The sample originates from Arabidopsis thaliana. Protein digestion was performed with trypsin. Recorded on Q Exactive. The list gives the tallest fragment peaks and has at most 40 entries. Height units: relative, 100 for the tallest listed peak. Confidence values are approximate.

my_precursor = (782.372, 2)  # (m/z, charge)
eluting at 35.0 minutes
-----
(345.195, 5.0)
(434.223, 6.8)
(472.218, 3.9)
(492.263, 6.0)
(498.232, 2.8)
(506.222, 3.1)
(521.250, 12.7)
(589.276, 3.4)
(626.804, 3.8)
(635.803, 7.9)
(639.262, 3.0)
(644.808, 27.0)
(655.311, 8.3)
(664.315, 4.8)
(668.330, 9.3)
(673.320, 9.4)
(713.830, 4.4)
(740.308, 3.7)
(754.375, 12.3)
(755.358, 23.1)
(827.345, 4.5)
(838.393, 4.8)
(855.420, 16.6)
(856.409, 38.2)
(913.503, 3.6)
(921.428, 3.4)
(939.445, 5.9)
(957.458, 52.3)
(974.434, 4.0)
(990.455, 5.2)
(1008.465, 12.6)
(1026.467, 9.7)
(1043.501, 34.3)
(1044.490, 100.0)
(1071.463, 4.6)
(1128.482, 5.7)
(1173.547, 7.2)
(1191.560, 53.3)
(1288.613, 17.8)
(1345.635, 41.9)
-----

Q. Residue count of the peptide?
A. Length: 15 residues.

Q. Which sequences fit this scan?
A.
1. FAGPFSTTSFSTN[Deamidated]AK (0.95)

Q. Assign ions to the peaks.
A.
* 1044.490 = y10
* 1191.560 = y11
* 957.458 = y9
* 1345.635 = y13
* 856.409 = y8
* 644.808 = y12^2
* 755.358 = y7
* 1288.613 = y12
* 673.320 = y13^2
* 668.330 = y6
* 635.803 = y12-18^2
* 1173.547 = y11-18
* 434.223 = y4
* 939.445 = y9-18
* 664.315 = y13-18^2
* 838.393 = y8-18
* 589.276 = b6-18